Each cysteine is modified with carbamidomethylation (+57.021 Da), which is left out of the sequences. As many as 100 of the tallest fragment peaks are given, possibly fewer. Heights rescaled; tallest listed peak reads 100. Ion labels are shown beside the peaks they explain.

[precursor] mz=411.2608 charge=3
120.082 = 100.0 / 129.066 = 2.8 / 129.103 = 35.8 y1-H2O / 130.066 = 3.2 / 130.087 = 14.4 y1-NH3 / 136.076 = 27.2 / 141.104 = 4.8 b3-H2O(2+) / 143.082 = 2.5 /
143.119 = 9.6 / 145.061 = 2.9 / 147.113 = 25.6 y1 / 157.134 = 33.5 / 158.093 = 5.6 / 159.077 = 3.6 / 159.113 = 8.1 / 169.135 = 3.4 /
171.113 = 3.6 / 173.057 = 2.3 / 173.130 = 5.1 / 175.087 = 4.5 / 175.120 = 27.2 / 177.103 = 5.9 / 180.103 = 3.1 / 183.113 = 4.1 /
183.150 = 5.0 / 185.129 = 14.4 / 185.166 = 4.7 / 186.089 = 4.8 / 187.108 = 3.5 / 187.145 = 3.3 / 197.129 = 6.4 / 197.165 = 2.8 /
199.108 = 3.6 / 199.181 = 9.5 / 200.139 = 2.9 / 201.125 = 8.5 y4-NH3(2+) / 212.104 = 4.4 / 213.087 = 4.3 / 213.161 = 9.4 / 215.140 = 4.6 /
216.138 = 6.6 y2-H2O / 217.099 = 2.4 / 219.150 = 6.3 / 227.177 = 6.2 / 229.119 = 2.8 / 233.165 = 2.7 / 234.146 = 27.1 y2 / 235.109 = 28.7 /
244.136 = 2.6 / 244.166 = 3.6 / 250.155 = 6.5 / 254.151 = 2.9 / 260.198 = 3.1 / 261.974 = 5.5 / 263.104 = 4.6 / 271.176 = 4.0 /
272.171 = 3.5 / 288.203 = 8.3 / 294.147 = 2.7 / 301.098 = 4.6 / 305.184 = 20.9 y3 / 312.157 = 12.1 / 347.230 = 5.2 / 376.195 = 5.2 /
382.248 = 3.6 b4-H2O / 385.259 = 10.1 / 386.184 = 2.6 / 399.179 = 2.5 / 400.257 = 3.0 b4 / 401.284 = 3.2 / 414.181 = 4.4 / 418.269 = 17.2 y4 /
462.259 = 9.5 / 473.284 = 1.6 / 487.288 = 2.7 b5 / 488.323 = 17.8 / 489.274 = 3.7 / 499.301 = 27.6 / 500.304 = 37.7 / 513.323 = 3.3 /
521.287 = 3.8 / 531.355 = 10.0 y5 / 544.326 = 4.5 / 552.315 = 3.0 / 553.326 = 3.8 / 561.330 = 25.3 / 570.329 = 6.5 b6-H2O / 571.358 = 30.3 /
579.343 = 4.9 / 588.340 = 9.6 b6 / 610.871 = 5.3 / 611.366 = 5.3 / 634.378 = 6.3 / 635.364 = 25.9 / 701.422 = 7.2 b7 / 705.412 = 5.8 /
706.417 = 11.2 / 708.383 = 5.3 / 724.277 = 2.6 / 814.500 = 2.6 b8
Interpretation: KGITSTLIIASK (99%)
Formula: C55H102N14O17
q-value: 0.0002
Precursor neutral mass: 1230.761 Da
Residues whose order the peaks leave open: K1-T4

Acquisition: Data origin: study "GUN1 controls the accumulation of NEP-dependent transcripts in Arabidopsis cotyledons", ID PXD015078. The sample material stems from Arabidopsis thaliana. Recorded for this sample: strain: Col-0; genotype: wild type; material: seedlings (cotyledons); treatment: lincomycin; time: 6 days after sowing; extract: soluble protein fraction. Proteins were digested with trypsin. The measurements were made on Q Exactive.